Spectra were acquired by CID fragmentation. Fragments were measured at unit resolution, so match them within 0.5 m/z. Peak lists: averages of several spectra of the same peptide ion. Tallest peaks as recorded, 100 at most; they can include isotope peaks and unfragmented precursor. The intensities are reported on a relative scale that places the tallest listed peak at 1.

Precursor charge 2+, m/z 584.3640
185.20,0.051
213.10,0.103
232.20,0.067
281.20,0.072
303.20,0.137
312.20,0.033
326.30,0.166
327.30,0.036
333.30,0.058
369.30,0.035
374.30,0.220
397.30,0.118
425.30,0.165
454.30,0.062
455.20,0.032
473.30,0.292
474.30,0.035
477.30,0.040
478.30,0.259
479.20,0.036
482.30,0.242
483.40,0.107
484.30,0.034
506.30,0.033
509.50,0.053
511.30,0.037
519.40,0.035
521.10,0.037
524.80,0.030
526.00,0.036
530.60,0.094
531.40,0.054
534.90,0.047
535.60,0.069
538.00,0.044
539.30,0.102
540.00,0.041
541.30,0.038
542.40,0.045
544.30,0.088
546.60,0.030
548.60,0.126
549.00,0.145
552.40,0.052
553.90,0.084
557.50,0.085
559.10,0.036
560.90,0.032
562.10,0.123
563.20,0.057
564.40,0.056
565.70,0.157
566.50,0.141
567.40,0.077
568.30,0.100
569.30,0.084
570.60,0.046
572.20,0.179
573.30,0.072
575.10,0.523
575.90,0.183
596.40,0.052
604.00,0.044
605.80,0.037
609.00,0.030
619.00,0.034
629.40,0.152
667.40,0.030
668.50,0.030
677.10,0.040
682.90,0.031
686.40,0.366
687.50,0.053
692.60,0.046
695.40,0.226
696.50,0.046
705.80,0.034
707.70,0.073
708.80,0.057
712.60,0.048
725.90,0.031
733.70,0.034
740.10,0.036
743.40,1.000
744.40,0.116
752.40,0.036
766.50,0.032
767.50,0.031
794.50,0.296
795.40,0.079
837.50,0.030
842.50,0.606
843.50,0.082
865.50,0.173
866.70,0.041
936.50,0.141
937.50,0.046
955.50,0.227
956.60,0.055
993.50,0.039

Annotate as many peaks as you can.
a2: 185.20
b2: 213.10
y2: 232.20
y3: 303.20
b3: 326.30
y4: 374.30
a4: 397.30
b4: 425.30
a5: 454.30
y5: 473.30
y5+i: 474.30
y11^2: 478.30
b5: 482.30
b5+i: 483.40
b6: 539.30
y6: 572.20
y6+i: 573.30
precursor-18^2: 575.10
b7: 596.40
y7: 629.40
y8: 686.40
y8+i: 687.50
b8: 695.40
b8+i: 696.50
y9: 743.40
y9+i: 744.40
b9: 794.50
b9+i: 795.40
y10: 842.50
y10+i: 843.50
b10: 865.50
b11: 936.50
y11: 955.50
y11+i: 956.60
b12: 993.50

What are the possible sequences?
VLIVGGGVVAAGR
Estimated confidence: very strong
Close rivals: nothing close

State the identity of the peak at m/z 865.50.
m/z 865.50, ion b10, the first 10 residues (VLIVGGGVVA), charge 1+.